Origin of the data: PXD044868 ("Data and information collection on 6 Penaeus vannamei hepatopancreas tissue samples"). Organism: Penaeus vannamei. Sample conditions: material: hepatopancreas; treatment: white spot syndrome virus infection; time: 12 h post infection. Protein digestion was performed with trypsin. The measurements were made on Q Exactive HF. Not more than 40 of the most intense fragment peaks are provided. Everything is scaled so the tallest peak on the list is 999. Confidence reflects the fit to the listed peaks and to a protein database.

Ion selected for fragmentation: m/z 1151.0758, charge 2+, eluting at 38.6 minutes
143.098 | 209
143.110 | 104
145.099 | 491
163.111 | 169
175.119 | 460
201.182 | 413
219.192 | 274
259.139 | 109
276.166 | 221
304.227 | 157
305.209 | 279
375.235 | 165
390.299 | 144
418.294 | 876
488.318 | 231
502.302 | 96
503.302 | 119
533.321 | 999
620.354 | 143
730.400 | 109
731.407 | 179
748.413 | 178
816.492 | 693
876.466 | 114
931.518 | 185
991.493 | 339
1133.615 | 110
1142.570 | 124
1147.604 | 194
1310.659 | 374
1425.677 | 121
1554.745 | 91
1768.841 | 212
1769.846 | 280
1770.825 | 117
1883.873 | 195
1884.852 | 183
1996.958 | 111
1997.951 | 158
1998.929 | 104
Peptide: [iTRAQ8plex]-IDSQQDYSEDNTILVTR
Match probability: 0.99
PTMs: an iTRAQ 8-plex tag on the N-terminus
Formula: C90[13C]7H157N26[15N]O37
Calculated monoisotopic mass: 2300.1439 Da
Error: -3.0 ppm
Bonds covered: 13 of 16
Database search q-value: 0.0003
Protein's organism: Penaeus vannamei
Measured neutral mass: 2300.137 Da
Residues whose order the peaks leave open: S8-E9, N11-I13
Fragment annotation:
175.119: y1
276.166: y2
375.235: y3
488.318: y4
816.492: y7
931.518: y8
1147.604: y10
1310.659: y11
1425.677: y12
1768.841: y15
1883.873: y16
418.294: b1
533.321: b2
620.354: b3
748.413: b4
876.466: b5
991.493: b6
259.139: y2-NH3
730.400: b4-H2O
390.299: a1
1142.570: parent-NH3++
1769.846: y15 M+1